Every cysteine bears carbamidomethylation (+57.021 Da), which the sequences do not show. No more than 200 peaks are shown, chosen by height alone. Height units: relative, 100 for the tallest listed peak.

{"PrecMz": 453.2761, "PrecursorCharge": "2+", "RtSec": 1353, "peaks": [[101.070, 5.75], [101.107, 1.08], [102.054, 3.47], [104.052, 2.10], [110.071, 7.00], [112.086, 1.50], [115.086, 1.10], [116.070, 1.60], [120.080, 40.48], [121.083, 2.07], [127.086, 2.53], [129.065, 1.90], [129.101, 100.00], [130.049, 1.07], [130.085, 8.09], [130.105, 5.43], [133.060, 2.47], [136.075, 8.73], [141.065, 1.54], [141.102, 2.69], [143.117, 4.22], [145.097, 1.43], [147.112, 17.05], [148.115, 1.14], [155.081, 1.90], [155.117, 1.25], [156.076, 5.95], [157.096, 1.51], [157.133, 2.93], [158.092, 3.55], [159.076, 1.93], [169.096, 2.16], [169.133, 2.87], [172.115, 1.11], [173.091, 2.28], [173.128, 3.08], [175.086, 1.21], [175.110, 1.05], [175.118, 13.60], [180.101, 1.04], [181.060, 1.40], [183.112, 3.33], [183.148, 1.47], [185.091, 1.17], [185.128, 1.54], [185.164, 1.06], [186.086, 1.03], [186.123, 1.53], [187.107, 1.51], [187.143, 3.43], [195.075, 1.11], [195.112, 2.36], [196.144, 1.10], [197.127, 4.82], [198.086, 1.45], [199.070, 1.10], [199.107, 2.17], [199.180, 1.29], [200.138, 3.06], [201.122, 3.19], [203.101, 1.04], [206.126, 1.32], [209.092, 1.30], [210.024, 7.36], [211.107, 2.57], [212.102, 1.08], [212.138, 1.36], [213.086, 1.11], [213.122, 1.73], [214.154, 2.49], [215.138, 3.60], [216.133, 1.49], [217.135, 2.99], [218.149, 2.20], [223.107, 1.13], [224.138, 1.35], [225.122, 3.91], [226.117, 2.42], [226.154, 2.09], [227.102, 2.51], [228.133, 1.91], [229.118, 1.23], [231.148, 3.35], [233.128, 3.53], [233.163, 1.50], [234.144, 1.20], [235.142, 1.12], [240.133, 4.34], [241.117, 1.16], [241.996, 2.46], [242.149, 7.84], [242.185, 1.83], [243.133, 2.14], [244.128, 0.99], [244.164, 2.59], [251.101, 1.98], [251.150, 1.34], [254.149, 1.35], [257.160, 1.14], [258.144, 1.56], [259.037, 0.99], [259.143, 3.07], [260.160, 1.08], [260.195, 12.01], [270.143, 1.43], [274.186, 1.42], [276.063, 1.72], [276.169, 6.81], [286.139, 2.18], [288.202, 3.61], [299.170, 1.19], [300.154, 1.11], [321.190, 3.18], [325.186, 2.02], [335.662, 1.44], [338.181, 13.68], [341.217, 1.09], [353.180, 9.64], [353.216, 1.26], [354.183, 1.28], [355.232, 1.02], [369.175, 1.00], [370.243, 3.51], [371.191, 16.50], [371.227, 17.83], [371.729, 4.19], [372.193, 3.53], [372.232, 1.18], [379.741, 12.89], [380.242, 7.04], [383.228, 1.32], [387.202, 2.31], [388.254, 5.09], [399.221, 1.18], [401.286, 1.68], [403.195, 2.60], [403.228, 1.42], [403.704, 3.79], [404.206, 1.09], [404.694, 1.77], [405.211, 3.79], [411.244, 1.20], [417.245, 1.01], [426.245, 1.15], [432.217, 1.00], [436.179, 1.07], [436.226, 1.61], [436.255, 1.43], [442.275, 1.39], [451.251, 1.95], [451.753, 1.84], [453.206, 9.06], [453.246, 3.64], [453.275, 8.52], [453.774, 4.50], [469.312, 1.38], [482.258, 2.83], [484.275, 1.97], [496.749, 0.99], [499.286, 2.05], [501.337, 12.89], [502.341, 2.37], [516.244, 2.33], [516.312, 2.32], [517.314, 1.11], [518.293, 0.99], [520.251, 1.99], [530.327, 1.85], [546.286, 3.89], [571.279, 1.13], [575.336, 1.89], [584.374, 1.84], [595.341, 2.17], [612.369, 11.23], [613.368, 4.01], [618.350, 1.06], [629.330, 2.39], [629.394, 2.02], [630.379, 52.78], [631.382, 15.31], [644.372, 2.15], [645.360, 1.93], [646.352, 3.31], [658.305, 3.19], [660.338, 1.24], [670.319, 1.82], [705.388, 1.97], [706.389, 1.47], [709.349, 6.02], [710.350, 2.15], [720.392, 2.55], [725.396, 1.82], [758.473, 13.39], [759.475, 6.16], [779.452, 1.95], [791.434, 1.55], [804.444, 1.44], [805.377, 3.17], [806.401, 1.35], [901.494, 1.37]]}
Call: FKELQIK
ID confidence: 99%
Modified residues: none | Calculated mass: 904.5382 Da | Explained intensity: 54% | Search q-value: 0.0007 | Measured neutral mass: 904.538 Da | Residues the ladder does not order: none
What each peak is:
- Q immonium, 101.070
- K immonium, 101.107
- E immonium, 102.054
- F immonium, 120.080
- F immonium iso1, 121.083
- y1-H2O, 129.101
- y1-NH3, 130.085
- y1-H2O iso1, 130.105
- y1, 147.112
- y1 iso1, 148.115
- y2-H2O, 242.185
- b2-NH3, 259.143
- y2, 260.195
- b2, 276.169
- int. ELQ-H2O, 353.180
- int. ELQ-H2O iso1, 354.183
- int. LQI, 355.232
- y3-H2O, 370.243
- int. ELQ, 371.191
- y3-NH3, 371.227
- int. ELQ iso1, 372.193
- y3-NH3 iso1, 372.232
- y6++, 379.741
- y6++ iso1, 380.242
- b3-H2O, 387.202
- y3, 388.254
- b3, 405.211
- precursor++, 453.275
- precursor++ iso1, 453.774
- int. ELQI, 484.275
- int. KELQ, 499.286
- y4, 501.337
- y4 iso1, 502.341
- b4, 518.293
- y5-H2O, 612.369
- y5-H2O iso1, 613.368
- b5-NH3, 629.330
- y5, 630.379
- y5 iso1, 631.382
- b5, 646.352
- y6, 758.473
- y6 iso1, 759.475

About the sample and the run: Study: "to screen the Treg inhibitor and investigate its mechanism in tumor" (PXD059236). Taxonomy: Homo sapiens. Experimental condition: strain: HEK293T expressing RUNX1-Clu-Myc; genotype: overexpression of RUNX1-Clu-Myc; treatment: MG132 then Lanatoside C; dose: MG132 5 µM; time: MG132 1 h, then Lanatoside C 6 h. Proteolysis: trypsin. Instrument: Orbitrap Fusion Lumos, HCD.